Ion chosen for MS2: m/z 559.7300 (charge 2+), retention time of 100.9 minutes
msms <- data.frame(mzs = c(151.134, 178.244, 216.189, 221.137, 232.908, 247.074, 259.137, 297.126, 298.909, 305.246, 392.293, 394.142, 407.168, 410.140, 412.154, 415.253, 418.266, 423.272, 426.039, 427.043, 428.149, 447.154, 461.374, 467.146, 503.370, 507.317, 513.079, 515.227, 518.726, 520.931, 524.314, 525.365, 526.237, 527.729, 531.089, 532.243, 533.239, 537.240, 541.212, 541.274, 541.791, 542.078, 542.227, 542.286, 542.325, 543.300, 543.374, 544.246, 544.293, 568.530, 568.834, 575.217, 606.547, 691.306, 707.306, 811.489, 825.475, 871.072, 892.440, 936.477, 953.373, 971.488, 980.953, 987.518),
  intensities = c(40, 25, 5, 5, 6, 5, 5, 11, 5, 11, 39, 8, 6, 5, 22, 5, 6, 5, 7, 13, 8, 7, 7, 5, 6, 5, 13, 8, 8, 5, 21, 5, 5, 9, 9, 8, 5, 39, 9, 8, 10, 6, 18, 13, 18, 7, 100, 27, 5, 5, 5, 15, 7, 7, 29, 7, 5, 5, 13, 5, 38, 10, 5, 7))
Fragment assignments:
- y_2+, 297.126
- y_3-H2O+, 394.142
- y_3+, 412.154
- b_4+, 447.154
- prec-CH4SO++, 527.729
- y_4-H2O+, 541.212
- b_5-H2O+, 542.227
- b_6+, 707.306
- b_8+, 953.373
Call: SPM[+15.9949]DIFDMF
How sure: fairly high
Modifications: oxidation on M3
Formula: C50H71N9O16S2
Calculated monoisotopic mass: 1117.4460 Da
Precursor error: -0.5 ppm
Matched intensity: 19%
Precursor neutral mass: 1117.445 Da

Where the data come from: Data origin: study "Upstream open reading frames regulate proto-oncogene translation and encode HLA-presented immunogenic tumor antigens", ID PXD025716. The sample derives from Homo sapiens. Experimental condition: material: CD34-enriched hematopoietic progenitor cells from mobilized blood; clinical group: benign (no hematological malignancy); extract: HLA class I peptides (W6/32 immunoaffinity); method: nano-LC-MS/MS, Orbitrap Fusion Lumos, CID, positive. No protease was used to prepare these peptides. Fragmented using CID.